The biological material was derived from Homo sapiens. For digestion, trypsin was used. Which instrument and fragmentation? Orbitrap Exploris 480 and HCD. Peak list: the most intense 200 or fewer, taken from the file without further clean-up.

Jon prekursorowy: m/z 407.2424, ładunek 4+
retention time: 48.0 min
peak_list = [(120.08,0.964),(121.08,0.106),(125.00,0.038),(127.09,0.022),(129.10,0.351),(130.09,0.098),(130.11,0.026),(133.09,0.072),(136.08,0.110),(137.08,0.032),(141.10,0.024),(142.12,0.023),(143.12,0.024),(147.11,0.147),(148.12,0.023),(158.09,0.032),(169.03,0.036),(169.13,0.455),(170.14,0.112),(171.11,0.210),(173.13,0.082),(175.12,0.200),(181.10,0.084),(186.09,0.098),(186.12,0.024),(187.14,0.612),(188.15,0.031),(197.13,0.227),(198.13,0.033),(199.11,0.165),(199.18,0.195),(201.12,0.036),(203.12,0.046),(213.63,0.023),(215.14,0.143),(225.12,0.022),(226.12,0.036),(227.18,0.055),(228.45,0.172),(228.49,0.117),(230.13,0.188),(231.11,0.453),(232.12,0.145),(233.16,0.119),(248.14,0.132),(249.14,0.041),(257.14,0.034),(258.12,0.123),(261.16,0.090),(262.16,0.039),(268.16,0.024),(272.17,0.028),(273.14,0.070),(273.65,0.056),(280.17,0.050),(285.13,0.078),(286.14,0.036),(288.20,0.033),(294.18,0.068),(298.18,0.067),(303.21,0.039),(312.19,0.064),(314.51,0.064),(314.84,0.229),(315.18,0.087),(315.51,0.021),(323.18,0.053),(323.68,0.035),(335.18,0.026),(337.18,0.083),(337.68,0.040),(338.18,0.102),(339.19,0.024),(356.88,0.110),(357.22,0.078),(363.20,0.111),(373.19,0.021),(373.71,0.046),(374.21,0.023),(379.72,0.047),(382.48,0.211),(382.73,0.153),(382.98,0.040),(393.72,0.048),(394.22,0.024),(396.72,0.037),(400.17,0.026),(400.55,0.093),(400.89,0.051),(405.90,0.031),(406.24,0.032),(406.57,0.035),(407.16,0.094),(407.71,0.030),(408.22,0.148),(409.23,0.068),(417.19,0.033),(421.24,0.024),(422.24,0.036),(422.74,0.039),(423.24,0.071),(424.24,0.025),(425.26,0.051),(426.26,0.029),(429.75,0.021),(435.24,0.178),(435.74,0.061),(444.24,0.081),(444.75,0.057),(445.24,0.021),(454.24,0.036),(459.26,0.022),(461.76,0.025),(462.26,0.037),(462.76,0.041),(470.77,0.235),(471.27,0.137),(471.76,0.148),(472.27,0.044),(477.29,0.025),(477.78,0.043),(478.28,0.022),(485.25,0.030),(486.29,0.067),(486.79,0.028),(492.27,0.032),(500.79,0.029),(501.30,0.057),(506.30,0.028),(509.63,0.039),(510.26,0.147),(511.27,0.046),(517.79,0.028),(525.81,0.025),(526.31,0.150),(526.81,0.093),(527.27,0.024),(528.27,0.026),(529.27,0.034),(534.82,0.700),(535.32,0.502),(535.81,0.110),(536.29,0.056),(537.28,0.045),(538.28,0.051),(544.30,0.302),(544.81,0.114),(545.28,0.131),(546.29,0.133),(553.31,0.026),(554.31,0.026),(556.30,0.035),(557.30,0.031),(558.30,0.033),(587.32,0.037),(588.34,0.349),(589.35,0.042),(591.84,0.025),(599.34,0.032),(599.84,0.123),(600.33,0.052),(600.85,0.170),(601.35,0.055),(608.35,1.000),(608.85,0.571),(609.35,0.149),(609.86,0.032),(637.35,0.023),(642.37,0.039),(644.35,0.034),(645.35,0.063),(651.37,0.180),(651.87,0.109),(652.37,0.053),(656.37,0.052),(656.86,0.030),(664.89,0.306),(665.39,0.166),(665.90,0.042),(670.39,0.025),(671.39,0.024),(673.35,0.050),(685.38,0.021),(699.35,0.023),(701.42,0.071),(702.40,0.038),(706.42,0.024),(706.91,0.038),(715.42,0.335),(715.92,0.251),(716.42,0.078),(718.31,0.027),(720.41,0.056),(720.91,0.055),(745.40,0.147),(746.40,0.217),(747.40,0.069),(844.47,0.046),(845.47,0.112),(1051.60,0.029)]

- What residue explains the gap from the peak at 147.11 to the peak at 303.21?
  The separation is 156.10, consistent with arginine (R) at residue mass 156.10.

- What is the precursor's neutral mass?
  First m/z − 1.00728, then × 4: 1624.940 Da.

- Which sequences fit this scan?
  VPTIFPLRGVNERK
Probability correct: 99%

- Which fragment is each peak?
  608.35: y10^2, 120.08: imm F, 534.82: y9^2, 608.85: y10^2 isotope, 535.32: y9^2 isotope, 169.13: a2, 129.10: y1-H2O, 715.42: y12^2, 664.89: y11^2, 715.92: y12^2 isotope, 197.13: b2, 382.48: y13^4, 665.39: y11^2 isotope, 382.73: y13^4 isotope, 526.31: y9-NH3^2, 609.35: y10^2 2nd isotope, 147.11: y1, 599.84: y10-NH3^2, 170.14: a2 isotope, 535.81: y9^2 2nd isotope, 356.88: y9^3, 121.08: imm F isotope, 130.09: y1-NH3, 526.81: y9-NH3^2 isotope, 716.42: y12^2 2nd isotope, 294.18: PTI-H2O internal, 298.18: b3, 486.29: y8^2, 312.19: PTI internal, 656.37: y11-NH3^2, 280.17: b3-H2O, 477.78: y8-NH3^2, 665.90: y11^2 2nd isotope, 382.98: y13^4 2nd isotope, 509.63: y13^3, 303.21: y2, 706.91: y12-NH3^2, 529.27: y4-NH3, 198.13: b2 isotope, 599.34: y10-H2O^2, 1051.60: y9-NH3, 130.11: y1-H2O isotope, 525.81: y9-H2O^2, 148.12: y1 isotope, 478.28: y8-NH3^2 isotope, 459.26: PTIF internal, 429.75: y7^2
Probably mixed in: QFPVTVHFNK (3+), giving 261.16: y2, 408.22: y3, 545.28: y4, 644.35: y5, 745.40: y6